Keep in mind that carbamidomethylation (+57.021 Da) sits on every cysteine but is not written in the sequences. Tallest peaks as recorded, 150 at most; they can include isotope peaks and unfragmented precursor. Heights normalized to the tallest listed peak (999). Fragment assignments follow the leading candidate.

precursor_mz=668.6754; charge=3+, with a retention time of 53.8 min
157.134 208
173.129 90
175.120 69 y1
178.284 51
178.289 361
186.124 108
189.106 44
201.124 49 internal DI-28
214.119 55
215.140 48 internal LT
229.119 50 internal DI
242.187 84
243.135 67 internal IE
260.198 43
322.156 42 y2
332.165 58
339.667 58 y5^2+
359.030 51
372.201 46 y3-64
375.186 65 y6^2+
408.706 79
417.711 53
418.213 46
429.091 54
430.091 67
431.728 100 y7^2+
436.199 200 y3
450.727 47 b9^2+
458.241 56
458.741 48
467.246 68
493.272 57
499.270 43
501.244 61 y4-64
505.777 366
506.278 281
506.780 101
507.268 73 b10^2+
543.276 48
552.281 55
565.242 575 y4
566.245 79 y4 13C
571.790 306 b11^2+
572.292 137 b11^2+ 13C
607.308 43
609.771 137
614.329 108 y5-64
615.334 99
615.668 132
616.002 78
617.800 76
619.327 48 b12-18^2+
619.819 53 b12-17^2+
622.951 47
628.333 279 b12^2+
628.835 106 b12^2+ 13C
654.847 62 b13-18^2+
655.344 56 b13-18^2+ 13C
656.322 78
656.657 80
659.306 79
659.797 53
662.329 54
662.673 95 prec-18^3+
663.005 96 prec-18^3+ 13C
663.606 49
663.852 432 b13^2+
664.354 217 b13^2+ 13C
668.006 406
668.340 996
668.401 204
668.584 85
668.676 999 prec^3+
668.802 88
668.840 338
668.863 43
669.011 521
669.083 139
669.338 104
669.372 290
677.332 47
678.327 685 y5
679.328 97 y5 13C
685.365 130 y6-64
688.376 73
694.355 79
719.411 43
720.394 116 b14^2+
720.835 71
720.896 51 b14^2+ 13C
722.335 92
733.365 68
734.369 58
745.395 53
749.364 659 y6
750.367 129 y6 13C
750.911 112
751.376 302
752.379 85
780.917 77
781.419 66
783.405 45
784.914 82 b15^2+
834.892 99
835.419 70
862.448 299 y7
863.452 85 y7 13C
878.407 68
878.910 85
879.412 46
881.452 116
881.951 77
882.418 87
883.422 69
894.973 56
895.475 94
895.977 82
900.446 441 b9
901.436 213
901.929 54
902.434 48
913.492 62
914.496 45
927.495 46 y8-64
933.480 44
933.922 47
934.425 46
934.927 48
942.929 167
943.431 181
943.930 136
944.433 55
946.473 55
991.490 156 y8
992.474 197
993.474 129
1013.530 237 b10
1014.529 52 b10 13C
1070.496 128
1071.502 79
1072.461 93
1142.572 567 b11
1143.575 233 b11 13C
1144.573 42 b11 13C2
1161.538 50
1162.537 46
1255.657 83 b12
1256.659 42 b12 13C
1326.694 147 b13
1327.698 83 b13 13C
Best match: KALTEANGDIELAIENM(ox)R 0.99
Mods: oxidation on M17; Explained intensity: 45%; Bond coverage: 9 of 17; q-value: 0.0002; Order not fixed by the main ion series: K1-D9
Probable co-eluting peptide: VHVDEYDVDVIDSQSASK, charge 3, m/z 669.32; its peaks: 607.308 -> y6 | 722.335 -> y7 | 835.419 -> y8 | 1072.461 -> b9

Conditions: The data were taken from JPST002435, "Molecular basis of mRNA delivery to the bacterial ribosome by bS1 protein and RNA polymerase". Taxonomy: Escherichia coli. Sample conditions: fraction: peptide SEC fraction 9. The proteins had been digested by trypsin. Data were collected with HCD fragmentation on Orbitrap Fusion Lumos.